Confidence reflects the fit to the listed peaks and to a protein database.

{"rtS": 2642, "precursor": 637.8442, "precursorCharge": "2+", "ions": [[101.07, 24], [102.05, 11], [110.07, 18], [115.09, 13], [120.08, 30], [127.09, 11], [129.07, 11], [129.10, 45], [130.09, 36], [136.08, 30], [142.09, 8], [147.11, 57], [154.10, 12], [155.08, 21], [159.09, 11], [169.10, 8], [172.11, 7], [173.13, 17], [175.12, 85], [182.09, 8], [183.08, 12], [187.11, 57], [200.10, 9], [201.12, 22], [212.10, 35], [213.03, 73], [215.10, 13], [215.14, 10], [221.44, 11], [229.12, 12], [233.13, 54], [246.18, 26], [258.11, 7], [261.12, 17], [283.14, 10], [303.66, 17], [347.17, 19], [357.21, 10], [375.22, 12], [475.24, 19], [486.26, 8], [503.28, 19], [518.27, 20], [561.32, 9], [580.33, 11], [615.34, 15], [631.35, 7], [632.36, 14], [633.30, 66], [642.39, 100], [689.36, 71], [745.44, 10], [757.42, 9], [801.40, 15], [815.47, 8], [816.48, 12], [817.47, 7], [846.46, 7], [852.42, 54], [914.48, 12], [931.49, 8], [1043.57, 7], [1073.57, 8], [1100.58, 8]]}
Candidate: DVFRDPALK[+58.0055]R
Confidence: moderate
Not ruled out: -
Observed mass: 1273.674 Da
Peak assignments: 175.12: y1 | 642.39: y5 | 757.42: y6 | 580.33: y9++ | 215.10: b2 | 518.27: b4 | 633.30: b5 | 801.40: b7 | 914.48: b8 | 1100.58: b9 | 1043.57: y8-NH3 | 187.11: a2 | 120.08: imm. F

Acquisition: Species in the dataset: Caenorhabditis elegans and Homo sapiens. The protease used was trypsin. The mass spectrometer used was Q Exactive HF, with HCD as the fragmentation method.